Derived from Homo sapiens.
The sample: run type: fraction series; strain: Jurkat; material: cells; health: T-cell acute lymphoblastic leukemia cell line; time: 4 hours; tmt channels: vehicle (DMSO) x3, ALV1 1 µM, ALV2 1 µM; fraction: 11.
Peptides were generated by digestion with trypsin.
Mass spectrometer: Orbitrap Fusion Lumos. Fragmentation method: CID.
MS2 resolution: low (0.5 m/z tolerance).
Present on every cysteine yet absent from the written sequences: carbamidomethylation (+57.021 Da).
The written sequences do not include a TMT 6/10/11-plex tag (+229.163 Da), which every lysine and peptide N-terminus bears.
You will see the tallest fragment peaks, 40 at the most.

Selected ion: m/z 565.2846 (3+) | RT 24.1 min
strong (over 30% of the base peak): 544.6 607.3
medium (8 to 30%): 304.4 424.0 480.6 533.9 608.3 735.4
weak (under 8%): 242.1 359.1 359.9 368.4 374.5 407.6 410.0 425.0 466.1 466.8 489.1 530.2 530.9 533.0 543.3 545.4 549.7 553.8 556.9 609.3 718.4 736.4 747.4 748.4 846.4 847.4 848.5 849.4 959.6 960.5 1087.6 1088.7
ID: HCGYVLQPSTM(+15.99)R
Estimated confidence: probable
Other contenders: none
Modified residues: oxidation on M11; Calculated mass: 1692.8279 Da; Precursor mass error: +2.4 ppm; Matched intensity: 63%; Bond coverage: 4 of 11; Taxon: Homo sapiens
Annotation: 544.6 b7^2+, 607.3 y5, 424.0 b5^2+, 480.6 b6^2+, 735.4 y6, 304.4 y5^2+, 846.4 b5, 959.6 b6, 368.4 y6^2+, 1087.6 b7, 747.4 b4